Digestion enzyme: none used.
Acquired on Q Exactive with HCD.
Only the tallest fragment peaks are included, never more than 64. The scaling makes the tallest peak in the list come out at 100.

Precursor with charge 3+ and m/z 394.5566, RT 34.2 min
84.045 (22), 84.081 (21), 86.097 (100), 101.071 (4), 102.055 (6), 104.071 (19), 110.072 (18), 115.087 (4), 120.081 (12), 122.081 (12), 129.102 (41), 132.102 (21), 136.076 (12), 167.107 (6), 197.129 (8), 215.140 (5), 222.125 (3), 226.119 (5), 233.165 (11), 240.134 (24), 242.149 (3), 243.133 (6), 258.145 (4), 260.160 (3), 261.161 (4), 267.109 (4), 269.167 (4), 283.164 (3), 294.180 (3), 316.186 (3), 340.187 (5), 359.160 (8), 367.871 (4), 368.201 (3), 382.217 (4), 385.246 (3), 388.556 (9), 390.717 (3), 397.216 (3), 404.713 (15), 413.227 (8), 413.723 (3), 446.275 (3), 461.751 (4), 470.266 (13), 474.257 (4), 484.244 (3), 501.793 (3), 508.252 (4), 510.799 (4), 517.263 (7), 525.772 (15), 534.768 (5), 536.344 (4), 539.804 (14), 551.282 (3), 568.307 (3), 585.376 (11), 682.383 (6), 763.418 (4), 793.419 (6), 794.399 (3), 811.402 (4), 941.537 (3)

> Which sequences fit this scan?
* KEPEKVNPQI (prob. 99%)

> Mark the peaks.
84.045 [immonium E-H2O]; 84.081 [immonium K-NH3]; 86.097 [immonium L/I]; 101.071 [immonium Q]; 102.055 [immonium E]; 132.102 [y1]; 240.134 [b2-H2O]; 242.149 [y2-H2O]; 243.133 [y2-NH3]; 258.145 [b2]; 260.160 [y2]; 340.187 [y3-NH3]; 388.556 [p-H2O^3]; 404.713 [b7-NH3^2]; 413.227 [b7^2]; 461.751 [b8^2]; 484.244 [b4]; 568.307 [int(PEKVN)]

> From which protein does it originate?
DNA (cytosine-5)-methyltransferase 1 (DNMT1, P26358), residues 302 to 311.

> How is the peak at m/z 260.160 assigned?
The peak at m/z 260.160 is y2: the last 2 residues (QI), charge 1+.